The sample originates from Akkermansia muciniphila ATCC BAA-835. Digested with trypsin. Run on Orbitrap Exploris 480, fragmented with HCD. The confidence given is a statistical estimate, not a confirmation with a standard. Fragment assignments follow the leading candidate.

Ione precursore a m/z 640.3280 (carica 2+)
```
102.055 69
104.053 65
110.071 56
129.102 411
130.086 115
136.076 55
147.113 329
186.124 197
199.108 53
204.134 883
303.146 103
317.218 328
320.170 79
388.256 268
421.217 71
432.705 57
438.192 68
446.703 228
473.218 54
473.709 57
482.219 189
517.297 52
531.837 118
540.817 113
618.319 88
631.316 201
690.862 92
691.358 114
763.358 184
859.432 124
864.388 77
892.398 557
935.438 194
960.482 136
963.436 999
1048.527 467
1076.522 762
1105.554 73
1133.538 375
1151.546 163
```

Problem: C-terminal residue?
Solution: Lysine, symbol K.

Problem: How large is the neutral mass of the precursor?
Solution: 1278.641 Da, i.e. (m/z − 1.00728) × 2.

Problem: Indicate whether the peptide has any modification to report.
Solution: No, nothing to report.

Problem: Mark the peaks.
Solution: y1 +K = 147.113; y2 +G = 204.134; y3 +L = 317.218; y4 +A = 388.256; y5 +E = 517.297; y8 +PNM = 859.432; y9 +T = 960.482; b2 +YR = 320.170; b3 +T = 421.217; b6 +PNM = 763.358; b7 +E = 892.398; b7 2+ = 446.703; b8 +A = 963.436; b8 2+ = 482.219; b9 +L = 1076.522; b10 +G = 1133.538; y1-H2O = 129.102; y1-NH3 = 130.086; y2-H2O = 186.124; b2-NH3 = 303.146; b7-NH3 2+ = 438.192; b8-H2O 2+ = 473.218; b8-NH3 2+ = 473.709; a8 = 935.438; a9 = 1048.527; p-H2O 2+ = 631.316; internal-TP = 199.108; imm. E = 102.055; imm. M = 104.053; imm. Y = 136.076

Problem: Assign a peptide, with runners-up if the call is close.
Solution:
* YRTPNMEALGK - firm

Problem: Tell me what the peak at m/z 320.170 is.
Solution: m/z 320.170 is due to b2, that is, the first 2 residues (YR), charge 1+.

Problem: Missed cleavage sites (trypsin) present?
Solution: The chain stayed uncut after R2, which makes 1.

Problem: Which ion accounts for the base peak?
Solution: What appears at m/z 963.436 is b8, namely the first 8 residues (YRTPNMEA), charge 1+.

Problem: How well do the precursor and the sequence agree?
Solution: The m/z calculates to 640.3268, so the error is +1.9 ppm.